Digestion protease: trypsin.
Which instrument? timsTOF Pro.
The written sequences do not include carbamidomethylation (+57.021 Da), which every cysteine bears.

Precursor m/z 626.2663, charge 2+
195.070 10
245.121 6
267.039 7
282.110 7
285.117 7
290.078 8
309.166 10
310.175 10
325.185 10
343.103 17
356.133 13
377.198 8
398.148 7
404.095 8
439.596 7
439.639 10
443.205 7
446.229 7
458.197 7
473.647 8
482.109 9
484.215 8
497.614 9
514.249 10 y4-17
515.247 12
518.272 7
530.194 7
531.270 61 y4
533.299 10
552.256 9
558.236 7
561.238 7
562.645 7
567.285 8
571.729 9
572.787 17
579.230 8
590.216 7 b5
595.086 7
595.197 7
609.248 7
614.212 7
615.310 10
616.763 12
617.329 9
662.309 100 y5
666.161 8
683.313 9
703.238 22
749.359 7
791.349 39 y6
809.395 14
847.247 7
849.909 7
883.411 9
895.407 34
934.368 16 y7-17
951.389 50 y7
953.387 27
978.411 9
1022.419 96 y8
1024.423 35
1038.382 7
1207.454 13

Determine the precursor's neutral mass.
Neutral mass = 2 × (m/z − 1.00728) = 1250.518 Da.

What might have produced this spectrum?
TQACEMPVCR
Probability: 0.99

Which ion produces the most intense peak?
The peak at m/z 662.309 is assigned to y5, which represents the last 5 residues (MPVCR), charge 1+.

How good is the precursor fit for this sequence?
Compared with the calculated m/z (626.2676), the error amounts to -2.0 ppm.

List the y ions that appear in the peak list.
y4, y5, y6, y7 and y8.